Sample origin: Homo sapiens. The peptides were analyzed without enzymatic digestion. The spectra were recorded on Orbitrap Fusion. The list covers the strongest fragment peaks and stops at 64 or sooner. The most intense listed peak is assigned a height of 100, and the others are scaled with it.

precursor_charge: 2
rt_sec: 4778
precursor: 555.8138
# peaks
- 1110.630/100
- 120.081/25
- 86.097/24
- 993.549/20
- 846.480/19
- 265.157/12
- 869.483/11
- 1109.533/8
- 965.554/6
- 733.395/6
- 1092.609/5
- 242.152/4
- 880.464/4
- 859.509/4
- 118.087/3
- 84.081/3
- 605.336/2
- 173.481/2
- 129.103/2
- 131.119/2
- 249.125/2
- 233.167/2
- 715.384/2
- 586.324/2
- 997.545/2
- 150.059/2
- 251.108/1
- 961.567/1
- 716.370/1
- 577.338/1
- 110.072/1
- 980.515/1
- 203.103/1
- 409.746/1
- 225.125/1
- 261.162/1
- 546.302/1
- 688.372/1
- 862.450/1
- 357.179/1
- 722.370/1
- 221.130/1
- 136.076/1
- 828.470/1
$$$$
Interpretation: IQDKTFIFV
Confidence: 99%
Could also be: nothing close
Elemental formula: C54H83N11O14
Calculated monoisotopic mass: 1109.6121 Da
Share of listed intensity explained: 85%
Order not fixed by the main ion series: K4-T5
Explained peaks: {"84.081": "immonium K-17", "86.097": "immonium L/I", "118.087": "y(1)", "120.081": "immonium F", "221.130": "internal TF-28", "225.125": "b(2)-17", "233.167": "internal FI-28", "242.152": "b(2)", "249.125": "internal TF", "261.162": "internal FI", "265.157": "y(2)", "357.179": "b(3)", "586.324": "b(5)", "715.384": "b(6)-18", "716.370": "b(6)-17", "733.395": "b(6)", "828.470": "b(7)-18", "846.480": "b(7)", "869.483": "y(7)", "965.554": "a(8)", "980.515": "y(8)-17", "993.549": "b(8)", "997.545": "y(8)", "1110.630": "parent"}